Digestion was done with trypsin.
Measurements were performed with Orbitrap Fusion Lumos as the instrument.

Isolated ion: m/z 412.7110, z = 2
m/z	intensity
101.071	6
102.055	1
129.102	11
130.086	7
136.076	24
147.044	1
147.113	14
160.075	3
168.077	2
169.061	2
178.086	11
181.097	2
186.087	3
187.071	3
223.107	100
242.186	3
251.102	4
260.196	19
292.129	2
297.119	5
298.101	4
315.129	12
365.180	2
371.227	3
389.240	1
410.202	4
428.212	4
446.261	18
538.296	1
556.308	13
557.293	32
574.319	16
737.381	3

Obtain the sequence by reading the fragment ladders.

Precursor: m/z 412.7110; charge: 2+; neutral mass: 823.407 Da.

In the y series, reading runs from the C-terminus and begins at water plus a proton (19.018):
y1 147.113: +128.095 = K
y2 260.196: +113.083 = L/I
y3 389.240: +129.044 = E
y4 446.261: +57.021 = G
y5 574.319: +128.058 = Q
y6 737.381: +163.062 = Y
What is left from the last y ion to MH+: 87.03 = S

The matched sequence, SYQGELK, has a theoretical mass of 823.408 Da. These steps cannot tell L from I.

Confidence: near certain, 99%
Assigned peaks: 101.07 (Imm-Q) | 102.06 (Imm-E) | 129.10 (y1-H2O) | 130.09 (y1-NH3) | 136.08 (Imm-Y) | 147.11 (y1) | 169.06 (internal GE-H2O) | 186.09 (internal QG) | 187.07 (internal GE) | 223.11 (a2) | 242.19 (y2-H2O) | 251.10 (b2) | 260.20 (y2) | 292.13 (internal YQ) | 297.12 (internal QGE-H2O) | 315.13 (internal QGE) | 371.23 (y3-H2O) | 389.24 (y3) | 428.21 (internal QGEL) | 446.26 (y4) | 556.31 (y5-H2O) | 557.29 (y5-NH3) | 574.32 (y5) | 737.38 (y6)